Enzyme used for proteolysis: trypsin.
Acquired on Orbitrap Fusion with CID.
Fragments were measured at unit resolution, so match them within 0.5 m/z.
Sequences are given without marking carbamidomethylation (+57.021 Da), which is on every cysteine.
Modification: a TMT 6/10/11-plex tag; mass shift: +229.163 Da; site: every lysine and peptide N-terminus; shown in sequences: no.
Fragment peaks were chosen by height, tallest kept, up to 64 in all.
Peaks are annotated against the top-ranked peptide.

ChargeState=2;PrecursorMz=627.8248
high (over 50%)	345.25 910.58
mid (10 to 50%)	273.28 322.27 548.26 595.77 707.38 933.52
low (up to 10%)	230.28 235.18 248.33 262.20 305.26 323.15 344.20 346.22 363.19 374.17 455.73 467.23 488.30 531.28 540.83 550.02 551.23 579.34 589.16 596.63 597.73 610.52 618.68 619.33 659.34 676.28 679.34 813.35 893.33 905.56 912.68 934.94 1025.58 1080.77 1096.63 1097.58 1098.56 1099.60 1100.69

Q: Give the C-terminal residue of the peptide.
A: It is arginine (R).

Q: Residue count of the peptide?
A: Its length is 8 residues.

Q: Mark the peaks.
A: y2+ = 322.27 | b1+ = 345.25 | y7++ = 455.73 | y4-NH3+ = 531.28 | y4+ = 548.26 | b3+ = 579.34 | y5+ = 676.28 | a4+ = 679.34 | b4+ = 707.38 | y7+ = 910.58 | b6+ = 933.52 | b7+ = 1080.77

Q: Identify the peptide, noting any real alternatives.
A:
  DPHQPEFR (confidence 99%)

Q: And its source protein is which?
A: Glutamate dehydrogenase (PAPYR_6291, A0ABQ8UHX7), residues 18 to 25; number of other genes with the same peptide: 1.